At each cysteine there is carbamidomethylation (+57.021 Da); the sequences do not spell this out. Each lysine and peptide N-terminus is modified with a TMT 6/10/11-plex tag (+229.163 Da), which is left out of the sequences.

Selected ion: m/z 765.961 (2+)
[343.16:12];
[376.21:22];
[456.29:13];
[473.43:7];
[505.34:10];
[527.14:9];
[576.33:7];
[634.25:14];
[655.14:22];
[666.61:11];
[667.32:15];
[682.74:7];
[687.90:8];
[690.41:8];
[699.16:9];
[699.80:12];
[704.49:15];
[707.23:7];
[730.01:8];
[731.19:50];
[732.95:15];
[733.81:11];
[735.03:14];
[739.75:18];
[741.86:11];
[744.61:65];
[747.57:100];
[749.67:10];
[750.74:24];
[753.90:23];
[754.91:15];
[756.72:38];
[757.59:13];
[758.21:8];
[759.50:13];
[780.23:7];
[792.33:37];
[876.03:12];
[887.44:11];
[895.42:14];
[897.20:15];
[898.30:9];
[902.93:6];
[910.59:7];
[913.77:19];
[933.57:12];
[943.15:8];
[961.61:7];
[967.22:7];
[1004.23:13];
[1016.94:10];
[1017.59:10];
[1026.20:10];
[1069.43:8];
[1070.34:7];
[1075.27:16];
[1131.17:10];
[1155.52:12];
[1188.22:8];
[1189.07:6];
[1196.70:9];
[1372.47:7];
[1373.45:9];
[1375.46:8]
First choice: LIAQLEEEK
ID confidence: almost certain, 99%
Elemental formula: C63[13C]8H121N13[15N]2O21
Theoretical neutral mass: 1529.9071 Da
Explained intensity: 21%
Bonds covered: 7 of 8
From protein: Rootletin (Crocc, Q8CJ40)
Species: Mus musculus
Annotated peaks:
m/z 756.72: precursor-H2O++
m/z 376.21: y1
m/z 655.14: b4
m/z 1075.27: y7
m/z 897.20: b6
m/z 634.25: y3
m/z 456.29: b2
m/z 1004.23: y6
m/z 343.16: b1
m/z 1155.52: b8
m/z 505.34: y2
m/z 527.14: b3
m/z 898.30: b6 isotope

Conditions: Organism of origin: Mus musculus. Digestion enzyme: trypsin. Frag. method: CID. Fragment m/z values are accurate only to about 0.5.